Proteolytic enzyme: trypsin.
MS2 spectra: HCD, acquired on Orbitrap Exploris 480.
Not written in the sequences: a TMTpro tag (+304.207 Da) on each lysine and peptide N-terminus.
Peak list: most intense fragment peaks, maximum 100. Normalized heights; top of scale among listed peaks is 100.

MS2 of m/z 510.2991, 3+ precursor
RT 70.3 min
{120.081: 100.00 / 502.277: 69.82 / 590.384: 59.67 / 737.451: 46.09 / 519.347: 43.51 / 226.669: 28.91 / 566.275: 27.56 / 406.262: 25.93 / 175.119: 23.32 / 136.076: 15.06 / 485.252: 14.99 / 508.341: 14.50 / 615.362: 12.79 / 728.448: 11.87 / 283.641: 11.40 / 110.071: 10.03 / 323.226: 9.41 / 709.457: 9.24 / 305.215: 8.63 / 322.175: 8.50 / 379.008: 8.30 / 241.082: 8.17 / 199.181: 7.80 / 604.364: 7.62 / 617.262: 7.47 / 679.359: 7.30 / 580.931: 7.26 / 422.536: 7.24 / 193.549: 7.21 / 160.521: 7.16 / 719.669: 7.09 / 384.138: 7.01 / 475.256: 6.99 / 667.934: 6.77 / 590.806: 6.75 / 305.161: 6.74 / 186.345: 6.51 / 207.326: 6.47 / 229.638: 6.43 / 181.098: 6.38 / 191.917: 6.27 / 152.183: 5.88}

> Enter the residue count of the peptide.
It has 10 residues.

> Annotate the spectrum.
175.119 (y1); 566.275 (y4); 283.641 (y4(2+)); 679.359 (y5); 406.262 (b1); 519.347 (b2); 590.384 (b3); 737.451 (b4); 305.161 (y2-17); 502.277 (y4-64); 615.362 (y5-64); 728.448 (y6-64); 709.457 (a4); 120.081 (imm(F)); 305.215 (tag ion)

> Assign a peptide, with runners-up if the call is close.
* TIAFLLPM(+15.99)FR - confident

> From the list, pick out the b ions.
b1, b2, b3 and b4.